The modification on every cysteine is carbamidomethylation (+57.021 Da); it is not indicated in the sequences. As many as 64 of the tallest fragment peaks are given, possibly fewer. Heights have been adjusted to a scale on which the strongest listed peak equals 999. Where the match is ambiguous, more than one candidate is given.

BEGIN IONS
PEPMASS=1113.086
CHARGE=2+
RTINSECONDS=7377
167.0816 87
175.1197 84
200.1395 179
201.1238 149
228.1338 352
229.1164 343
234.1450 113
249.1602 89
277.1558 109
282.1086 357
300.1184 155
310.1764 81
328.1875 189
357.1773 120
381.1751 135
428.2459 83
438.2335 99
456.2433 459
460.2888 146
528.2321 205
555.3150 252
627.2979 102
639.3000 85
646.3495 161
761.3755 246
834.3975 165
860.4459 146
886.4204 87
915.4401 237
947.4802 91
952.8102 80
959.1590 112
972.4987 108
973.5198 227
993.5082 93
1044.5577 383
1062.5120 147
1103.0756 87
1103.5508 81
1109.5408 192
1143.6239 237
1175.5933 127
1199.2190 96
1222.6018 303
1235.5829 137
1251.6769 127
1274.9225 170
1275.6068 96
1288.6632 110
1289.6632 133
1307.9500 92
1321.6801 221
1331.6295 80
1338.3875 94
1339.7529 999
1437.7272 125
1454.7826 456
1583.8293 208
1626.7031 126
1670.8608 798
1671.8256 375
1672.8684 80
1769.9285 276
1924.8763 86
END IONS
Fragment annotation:
* 175.12 = y1 +R
* 460.29 = y4 +ATL
* 646.35 = y6 +AD
* 761.38 = y7 +D
* 860.45 = y8 +V
* 973.52 = y9 +L
* 1044.56 = y10 +A
* 1143.62 = y11 +V
* 1339.75 = y13 +PV
* 1454.78 = y14 +D
* 1583.83 = y15 +E
* 1670.86 = y16 +S
* 1769.93 = y17 +V
* 229.12 = b2 +VE
* 328.19 = b3 +V
* 456.24 = b4 +Q
* 555.32 = b5 +V
* 886.42 = b8 +SED
* 310.18 = b3-H2O
* 438.23 = b4-H2O
* 201.12 = a2
* 200.14 = int VQ-CO
* 228.13 = int VQ
* 357.18 = int EVQ
Best hit: VEVQVSEDPVVALVDADATLR (almost certain)
Mods: none | Chemical formula: C96H161N25O35 | Theoretical neutral mass: 2224.1587 Da | Measured neutral mass: 2224.157 Da

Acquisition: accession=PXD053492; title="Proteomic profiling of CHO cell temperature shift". Species: Cricetulus griseus. Sample details: strain: CHO-K1 (monoclonal antibody producing); material: cells; medium: SFM-II; treatment: temperature shift to 31 °C. Digested with trypsin. The measurements used Orbitrap Eclipse as the mass spectrometer and HCD for fragmentation.